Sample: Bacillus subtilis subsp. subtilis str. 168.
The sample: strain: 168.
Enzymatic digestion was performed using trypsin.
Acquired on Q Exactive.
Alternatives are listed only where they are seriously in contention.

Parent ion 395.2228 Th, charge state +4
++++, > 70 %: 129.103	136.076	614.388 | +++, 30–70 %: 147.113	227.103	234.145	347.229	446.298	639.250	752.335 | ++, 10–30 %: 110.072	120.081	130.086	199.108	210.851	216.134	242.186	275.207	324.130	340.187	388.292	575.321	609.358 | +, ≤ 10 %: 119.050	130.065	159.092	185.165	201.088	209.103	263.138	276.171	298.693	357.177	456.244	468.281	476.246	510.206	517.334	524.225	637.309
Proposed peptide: VDAHWELIPEIKK
Confidence: highly likely, 90%
Elemental formula: C74H116N18O20
Error: +0.5 ppm
Explained intensity: 40%
Protein match: Probable tRNA-dihydrouridine synthase 2 (dus2, O31546)
Protein's organism: Bacillus subtilis
Neutral mass: 1576.862 Da
Residues the ladder does not order: V1-I8
Peak assignments: 147.113 [y1], 275.207 [y2], 388.292 [y3], 517.334 [y4], 614.388 [y5], 129.103 [y1-H2O], 130.086 [y1-NH3], 298.693 [y5-H2O++], 324.130 [internal DAH], 340.187 [internal IPE], 468.281 [internal PEIK], 510.206 [internal DAHW], 524.225 [internal AHWE], 110.072 [imm H], 159.092 [imm W]